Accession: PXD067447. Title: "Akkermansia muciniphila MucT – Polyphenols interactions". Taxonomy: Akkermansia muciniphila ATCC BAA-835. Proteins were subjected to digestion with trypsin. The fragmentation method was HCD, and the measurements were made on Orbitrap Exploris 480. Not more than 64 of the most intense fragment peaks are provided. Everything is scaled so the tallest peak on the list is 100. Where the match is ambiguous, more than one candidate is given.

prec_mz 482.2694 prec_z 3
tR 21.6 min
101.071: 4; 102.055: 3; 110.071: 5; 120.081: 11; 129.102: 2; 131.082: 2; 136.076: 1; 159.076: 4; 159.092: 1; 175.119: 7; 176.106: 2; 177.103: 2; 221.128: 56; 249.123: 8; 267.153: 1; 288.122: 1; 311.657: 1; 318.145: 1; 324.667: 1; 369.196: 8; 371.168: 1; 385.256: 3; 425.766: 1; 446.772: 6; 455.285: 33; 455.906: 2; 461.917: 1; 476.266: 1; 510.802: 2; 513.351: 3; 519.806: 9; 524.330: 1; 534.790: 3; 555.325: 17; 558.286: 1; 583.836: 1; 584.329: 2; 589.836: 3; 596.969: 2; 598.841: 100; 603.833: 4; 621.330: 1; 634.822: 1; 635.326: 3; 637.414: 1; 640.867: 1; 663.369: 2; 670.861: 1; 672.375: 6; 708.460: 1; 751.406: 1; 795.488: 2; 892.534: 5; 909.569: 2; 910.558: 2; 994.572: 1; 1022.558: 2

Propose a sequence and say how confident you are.
TFSAEPSAIRPIR (confidence 99%)

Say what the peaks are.
y11^2 598.841, a2 221.128, y8^2 455.285, y10^2 555.325, immonium F 120.081, y9^2 519.806, b2 249.123, y1 175.119, y12^2 672.375, y8-17^2 446.772, y8-17 892.534, int SA 159.076, y11-18^2 589.836, y3 385.256, immonium E 102.055, int SA-28 131.082, y8 909.569, y9-18^2 510.802, y7-17 795.488, y12-18^2 663.369, parent-18^3 476.266, b3-18 318.145, y4-17 524.330, y5-17 637.414

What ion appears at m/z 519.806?
The ion y9^2 gives the peak at m/z 519.806; it corresponds to the last 9 residues (EPSAIRPIR), charge 2+.